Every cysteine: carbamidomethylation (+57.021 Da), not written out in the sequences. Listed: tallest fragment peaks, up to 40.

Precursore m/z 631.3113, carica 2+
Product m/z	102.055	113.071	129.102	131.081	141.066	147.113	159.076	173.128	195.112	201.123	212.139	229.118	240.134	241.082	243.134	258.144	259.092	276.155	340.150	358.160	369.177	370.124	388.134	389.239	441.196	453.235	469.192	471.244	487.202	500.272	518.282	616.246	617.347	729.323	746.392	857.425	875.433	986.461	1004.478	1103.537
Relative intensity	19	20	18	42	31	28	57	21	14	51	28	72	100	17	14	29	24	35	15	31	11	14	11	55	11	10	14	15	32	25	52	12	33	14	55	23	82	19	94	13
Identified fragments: {"y1 +K": 147.113, "y2 +E": 276.155, "y3 +L": 389.239, "y4 +E": 518.282, "y5 +V": 617.347, "y6 +E": 746.392, "y7 +E": 875.433, "y8 +E": 1004.478, "y9 +V": 1103.537, "b2 +GT": 159.076, "b3 +V": 258.144, "b9": 986.461, "y1-H2O": 129.102, "y4-H2O": 500.272, "y7-H2O": 857.425, "b2-H2O": 141.066, "b3-H2O": 240.134, "b4-H2O": 369.177, "a2": 131.081, "internal TV-CO": 173.128, "internal TV": 201.123, "internal VE": 229.118, "internal EE-H2O": 241.082, "internal EL": 243.134, "internal EE": 259.092, "internal VEE-H2O": 340.150, "internal VEE": 358.160, "internal EEE-H2O": 370.124, "internal EEE": 388.134, "internal EVEL": 471.244, "internal VEEE": 487.202, "imm(E)": 102.055}
Candidates, best first:
1. GTVEEEVELEK	0.99
Chemical formula: C53H88N12O23 | Precursor error: -0.4 ppm | Protein's organism: Sparus aurata | Measured neutral mass: 1260.608 Da

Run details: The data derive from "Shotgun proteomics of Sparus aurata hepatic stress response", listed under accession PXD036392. Sampled organism(s): Sparus aurata. The sample: material: liver; trial: hypoxia; time: 48 h. Digested with trypsin. The data come from Q Exactive.